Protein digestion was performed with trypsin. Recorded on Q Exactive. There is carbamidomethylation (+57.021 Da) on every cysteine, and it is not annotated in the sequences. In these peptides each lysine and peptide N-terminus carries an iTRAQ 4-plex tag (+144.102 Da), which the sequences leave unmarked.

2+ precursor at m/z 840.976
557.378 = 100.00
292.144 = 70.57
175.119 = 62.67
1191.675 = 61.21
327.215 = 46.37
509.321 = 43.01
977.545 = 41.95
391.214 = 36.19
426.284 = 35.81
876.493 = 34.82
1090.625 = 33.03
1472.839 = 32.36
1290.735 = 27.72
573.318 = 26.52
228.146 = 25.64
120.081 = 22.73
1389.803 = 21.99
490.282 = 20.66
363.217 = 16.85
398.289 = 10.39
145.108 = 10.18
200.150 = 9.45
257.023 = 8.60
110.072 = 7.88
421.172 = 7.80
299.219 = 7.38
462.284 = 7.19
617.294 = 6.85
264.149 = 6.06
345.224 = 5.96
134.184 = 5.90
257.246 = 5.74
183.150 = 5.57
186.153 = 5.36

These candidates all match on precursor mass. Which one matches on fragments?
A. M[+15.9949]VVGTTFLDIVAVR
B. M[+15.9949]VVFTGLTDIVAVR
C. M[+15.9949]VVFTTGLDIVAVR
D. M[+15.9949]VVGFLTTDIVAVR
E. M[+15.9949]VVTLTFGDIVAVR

Answer: E, M[+15.9949]VVTLTFGDIVAVR. Compare the matched b and y ions: 9 for A, 9 for B, 9 for C, 9 for D and 12 for E.

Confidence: firm, 99%
Annotation:
175.119: y1
345.224: y3
557.378: y5
876.493: y8
977.545: y9
1090.625: y10
1191.675: y11
1290.735: y12
1389.803: y13
292.144: b1
391.214: b2
490.282: b3
327.215: y3-H2O
426.284: y4-H2O
573.318: b4-H2O
264.149: a1
363.217: a2
462.284: a3
421.172: int(TFGD)
120.081: imm F
145.108: intact tag